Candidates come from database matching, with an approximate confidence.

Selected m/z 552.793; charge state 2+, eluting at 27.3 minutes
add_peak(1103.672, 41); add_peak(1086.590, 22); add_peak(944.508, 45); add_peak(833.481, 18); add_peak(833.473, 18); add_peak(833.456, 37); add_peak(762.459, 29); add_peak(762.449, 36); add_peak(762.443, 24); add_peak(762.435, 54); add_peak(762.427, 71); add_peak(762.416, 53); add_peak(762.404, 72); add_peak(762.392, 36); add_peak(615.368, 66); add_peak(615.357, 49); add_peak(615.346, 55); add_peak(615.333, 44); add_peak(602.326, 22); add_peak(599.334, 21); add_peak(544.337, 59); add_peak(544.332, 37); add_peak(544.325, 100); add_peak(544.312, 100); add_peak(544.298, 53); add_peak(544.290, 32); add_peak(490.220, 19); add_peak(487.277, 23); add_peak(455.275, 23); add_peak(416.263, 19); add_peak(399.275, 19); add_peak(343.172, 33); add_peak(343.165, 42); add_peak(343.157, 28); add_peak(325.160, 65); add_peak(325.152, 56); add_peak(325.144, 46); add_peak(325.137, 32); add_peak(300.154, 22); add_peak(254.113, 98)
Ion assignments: 254.113 b3-H2O, 325.152 b4-H2O, 343.165 b4, 416.263 y4, 490.220 b5, 544.290 precursor-NH3^2, 544.325 y6, 615.357 y7, 762.427 y8, 833.456 y9, 944.508 b10
Sequence: [Acetyl]-AASAFAGAVRAA
P(correct): 99%
Molecular formula: C48H77N15O15 | Calculated mass: 1103.5724 Da | Matched intensity: 33% | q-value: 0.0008 | Protein match: Large ribosomal subunit protein bL35m (MRPL35, Q9NZE8) | Residues: 2-13 | Order taken from the database: A1-S3, G7-A8, V9-R10

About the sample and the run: Species: Homo sapiens. Conditions of this sample: run type: fraction series; strain: IHW09052; material: HLA-homozygous B lymphoblastoid cells; medium: RPMI with 15% fetal bovine serum and sodium pyruvate; extract: HLA-DQ-bound peptides (SPVL3 antibody affinity eluate); fraction: RP-HPLC fraction 22. Measurement was carried out with no protease digestion. For these measurements the instrument was TripleTOF 5600.